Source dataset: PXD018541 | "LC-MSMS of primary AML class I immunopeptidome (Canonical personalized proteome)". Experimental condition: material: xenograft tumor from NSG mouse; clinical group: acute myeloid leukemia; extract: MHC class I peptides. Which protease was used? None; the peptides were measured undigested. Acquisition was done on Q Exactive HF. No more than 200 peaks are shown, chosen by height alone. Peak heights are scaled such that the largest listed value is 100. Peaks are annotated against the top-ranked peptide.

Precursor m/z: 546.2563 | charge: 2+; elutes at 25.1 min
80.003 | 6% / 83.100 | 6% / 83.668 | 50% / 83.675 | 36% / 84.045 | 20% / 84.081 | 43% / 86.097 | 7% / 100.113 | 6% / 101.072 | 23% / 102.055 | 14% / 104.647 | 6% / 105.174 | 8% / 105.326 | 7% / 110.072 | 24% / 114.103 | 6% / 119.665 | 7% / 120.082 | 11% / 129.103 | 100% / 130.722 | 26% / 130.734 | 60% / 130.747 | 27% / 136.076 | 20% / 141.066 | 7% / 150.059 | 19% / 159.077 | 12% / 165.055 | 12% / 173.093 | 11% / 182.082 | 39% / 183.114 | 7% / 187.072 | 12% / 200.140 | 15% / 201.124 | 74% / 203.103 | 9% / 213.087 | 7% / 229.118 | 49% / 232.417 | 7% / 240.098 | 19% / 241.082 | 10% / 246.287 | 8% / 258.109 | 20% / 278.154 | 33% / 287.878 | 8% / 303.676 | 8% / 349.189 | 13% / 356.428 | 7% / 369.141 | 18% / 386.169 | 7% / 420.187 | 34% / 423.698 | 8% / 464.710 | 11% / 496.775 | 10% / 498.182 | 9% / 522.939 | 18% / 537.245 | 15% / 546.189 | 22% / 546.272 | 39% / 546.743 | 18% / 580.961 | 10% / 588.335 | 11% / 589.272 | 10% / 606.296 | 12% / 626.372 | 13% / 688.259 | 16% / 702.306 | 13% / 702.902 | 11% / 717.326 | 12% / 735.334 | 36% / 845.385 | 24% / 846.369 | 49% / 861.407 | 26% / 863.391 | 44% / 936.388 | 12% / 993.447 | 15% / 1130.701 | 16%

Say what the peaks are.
[(150.059, "y1 +M"), (278.154, "y2 +K"), (349.189, "y3 +A"), (606.296, "y5 +QE"), (735.334, "y6 +E"), (863.391, "y7 +Q"), (229.118, "b2 +VE"), (589.272, "y5-NH3"), (717.326, "y6-H2O"), (845.385, "y7-H2O"), (846.369, "y7-NH3"), (201.124, "a2"), (537.245, "prec-H2O^2"), (386.169, "QEQ internal"), (84.045, "E-H2O immonium"), (84.081, "K-NH3 immonium"), (101.072, "Q immonium"), (102.055, "E immonium")]

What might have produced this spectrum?
VEQEQEAKM
Confidence: 0.99

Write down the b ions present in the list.
b2.